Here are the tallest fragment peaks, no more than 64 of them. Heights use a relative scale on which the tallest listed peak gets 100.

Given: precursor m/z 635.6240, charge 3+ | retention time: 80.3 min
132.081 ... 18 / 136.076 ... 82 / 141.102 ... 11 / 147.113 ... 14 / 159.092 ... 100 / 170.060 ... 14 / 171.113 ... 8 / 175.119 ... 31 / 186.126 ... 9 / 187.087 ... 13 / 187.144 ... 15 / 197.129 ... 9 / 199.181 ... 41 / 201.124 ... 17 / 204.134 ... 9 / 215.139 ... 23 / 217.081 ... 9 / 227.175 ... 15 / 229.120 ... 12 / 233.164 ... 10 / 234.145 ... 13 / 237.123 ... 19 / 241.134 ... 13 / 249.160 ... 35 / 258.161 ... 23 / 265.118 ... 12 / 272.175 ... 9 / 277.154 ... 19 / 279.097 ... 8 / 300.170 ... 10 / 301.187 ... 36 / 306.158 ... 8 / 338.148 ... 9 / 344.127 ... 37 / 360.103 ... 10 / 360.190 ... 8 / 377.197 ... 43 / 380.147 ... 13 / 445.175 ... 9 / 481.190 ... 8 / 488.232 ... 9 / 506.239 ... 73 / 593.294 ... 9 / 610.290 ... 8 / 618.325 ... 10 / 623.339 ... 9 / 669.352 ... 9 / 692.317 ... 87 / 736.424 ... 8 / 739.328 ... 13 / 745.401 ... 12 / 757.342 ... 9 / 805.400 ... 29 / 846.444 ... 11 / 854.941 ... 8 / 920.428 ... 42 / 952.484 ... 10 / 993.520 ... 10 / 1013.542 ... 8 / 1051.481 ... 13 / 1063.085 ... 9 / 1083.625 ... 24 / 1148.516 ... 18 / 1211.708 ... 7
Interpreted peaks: 175.119 y(1); 306.158 y(2); 377.197 y(3); 506.239 y(4); 692.317 y(5); 805.400 y(6); 920.428 y(7); 1148.516 y(9); 277.154 b(2); 757.342 b(6); 488.232 y(4)-18; 338.148 y(5)-17^2+; 360.190 b(3)-18; 739.328 b(6)-18; 249.160 a(2); 187.144 internal-LT-28; 197.129 internal-LT-18; 201.124 internal-DL-28; 215.139 internal-LT; 217.081 internal-DT; 229.120 internal-DL; 237.123 internal-TY-28; 265.118 internal-TY; 272.175 internal-LW-28; 279.097 internal-YD; 300.170 internal-LW; 344.127 internal-PMD; 380.147 internal-TYD; 445.175 internal-DTPM; 481.190 internal-TYDT; 136.076 Y immonium; 159.092 W immonium
Proposed peptide: YLTYDTPMDLWEAMR
ID confidence: high, 99%
Chemical formula: C86H125N19O26S2; Calculated mass: 1903.8485 Da; Precursor mass error: +0.9 ppm; Share of listed intensity explained: 66%; Bond coverage: 9 of 14; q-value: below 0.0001; Precursor neutral mass: 1903.850 Da; Residues the ladder does not order: Y1-L2, T3-T6, P7-M8

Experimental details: Species of origin: Maribacter sp. MAR_2009_72. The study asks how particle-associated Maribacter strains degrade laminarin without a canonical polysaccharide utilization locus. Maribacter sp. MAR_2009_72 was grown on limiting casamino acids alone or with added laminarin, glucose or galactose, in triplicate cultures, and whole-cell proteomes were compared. Digestion enzyme: trypsin. The mass spectrometer used was Q Exactive HF, with HCD as the fragmentation method.